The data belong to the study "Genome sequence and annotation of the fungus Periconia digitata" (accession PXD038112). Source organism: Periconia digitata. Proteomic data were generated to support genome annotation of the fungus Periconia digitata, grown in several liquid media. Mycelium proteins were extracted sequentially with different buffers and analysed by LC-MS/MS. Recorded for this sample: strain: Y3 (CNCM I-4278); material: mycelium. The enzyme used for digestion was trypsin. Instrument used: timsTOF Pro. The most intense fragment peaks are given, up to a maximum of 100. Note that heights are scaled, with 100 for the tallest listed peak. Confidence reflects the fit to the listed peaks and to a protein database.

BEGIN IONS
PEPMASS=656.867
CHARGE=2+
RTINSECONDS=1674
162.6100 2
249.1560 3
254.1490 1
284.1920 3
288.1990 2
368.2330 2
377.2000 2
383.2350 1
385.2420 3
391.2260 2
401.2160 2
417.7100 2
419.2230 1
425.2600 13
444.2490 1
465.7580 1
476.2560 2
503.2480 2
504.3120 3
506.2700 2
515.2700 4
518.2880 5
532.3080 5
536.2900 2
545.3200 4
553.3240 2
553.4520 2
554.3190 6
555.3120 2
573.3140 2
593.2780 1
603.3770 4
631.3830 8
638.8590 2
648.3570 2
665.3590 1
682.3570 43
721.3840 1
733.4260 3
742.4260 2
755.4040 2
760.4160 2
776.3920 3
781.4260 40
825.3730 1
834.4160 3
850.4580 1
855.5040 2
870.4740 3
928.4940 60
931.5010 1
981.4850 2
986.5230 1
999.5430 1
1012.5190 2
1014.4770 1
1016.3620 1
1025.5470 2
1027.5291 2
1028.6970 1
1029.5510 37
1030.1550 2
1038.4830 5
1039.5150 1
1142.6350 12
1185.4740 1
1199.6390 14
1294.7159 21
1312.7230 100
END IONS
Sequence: LGITFVEQHIR
Match probability: 0.99
Molecular formula: C60H97N17O16
Monoisotopic mass: 1311.7299 Da
Share of listed intensity explained: 77%
Cleavages seen: 9 of 10
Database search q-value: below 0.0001
Taxon: Periconia digitata
Stretches of unproven order: I10-R11
Annotated peaks:
284.1920 b3
288.1990 y2
385.2420 b4
391.2260 y6++
419.2230 int(GITF)
425.2600 y3
504.3120 a5
506.2700 y8-H2O++
515.2700 y8++
532.3080 b5
536.2900 y4-NH3
553.3240 y4
631.3830 b6
648.3570 p-NH3++
682.3570 y5
742.4260 b7-H2O
760.4160 b7
781.4260 y6
870.4740 b8-H2O
928.4940 y7
1012.5190 y8-NH3
1025.5470 b9
1029.5510 y8
1142.6350 y9
1199.6390 y10
1312.7230 p